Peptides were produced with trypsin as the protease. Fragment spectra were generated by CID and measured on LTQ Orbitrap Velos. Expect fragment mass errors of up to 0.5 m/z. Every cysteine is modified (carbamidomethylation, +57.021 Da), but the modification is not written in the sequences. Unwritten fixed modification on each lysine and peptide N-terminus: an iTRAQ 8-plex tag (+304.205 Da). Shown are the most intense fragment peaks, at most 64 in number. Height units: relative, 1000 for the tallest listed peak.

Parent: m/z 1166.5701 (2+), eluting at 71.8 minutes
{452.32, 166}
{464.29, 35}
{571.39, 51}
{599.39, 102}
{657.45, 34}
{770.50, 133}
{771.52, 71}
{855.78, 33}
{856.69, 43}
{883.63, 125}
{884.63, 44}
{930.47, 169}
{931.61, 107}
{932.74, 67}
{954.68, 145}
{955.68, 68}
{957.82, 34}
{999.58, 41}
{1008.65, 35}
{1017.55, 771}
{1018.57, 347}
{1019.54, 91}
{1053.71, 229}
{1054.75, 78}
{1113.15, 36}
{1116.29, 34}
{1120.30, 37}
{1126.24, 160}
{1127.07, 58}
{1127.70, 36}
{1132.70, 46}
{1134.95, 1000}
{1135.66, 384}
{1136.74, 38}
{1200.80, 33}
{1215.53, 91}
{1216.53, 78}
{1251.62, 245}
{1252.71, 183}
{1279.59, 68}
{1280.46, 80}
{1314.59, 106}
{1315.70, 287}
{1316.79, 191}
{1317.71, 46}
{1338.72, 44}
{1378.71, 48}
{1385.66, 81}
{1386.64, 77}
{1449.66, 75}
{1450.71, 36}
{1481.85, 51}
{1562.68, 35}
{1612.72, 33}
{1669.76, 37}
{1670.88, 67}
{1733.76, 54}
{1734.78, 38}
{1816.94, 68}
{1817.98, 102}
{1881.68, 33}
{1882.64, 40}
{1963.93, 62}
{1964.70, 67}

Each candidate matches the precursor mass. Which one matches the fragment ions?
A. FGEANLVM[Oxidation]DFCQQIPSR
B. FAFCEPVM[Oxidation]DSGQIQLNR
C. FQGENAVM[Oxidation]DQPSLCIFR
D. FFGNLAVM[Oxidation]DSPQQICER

FFGNLAVM[Oxidation]DSPQQICER, candidate D. b and y ion matches: 1 for A, 2 for B, 2 for C and 17 for D.

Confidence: high
Fragment matches:
- y8, 1017.55
- y8 iso1, 1018.57
- b9, 1315.70
- b7, 1053.71
- b9 iso1, 1316.79
- y7, 930.47
- b1, 452.32
- b6, 954.68
- b4, 770.50
- b5, 883.63
- y7 iso1, 931.61
- b2, 599.39
- b10-NH3, 1385.66
- b7 iso1, 1054.75
- b10-NH3 iso1, 1386.64
- y12, 1449.66
- b4 iso1, 771.52
- b6 iso1, 955.68
- y10, 1279.59
- y15, 1733.76
- a2, 571.39
- b11-H2O, 1481.85
- y11, 1378.71
- y9, 1132.70
- b5 iso1, 884.63
- y8-H2O, 999.58
- y15 iso1, 1734.78
- y12 iso1, 1450.71
- y13, 1562.68
- y3, 464.29
- b8, 1200.80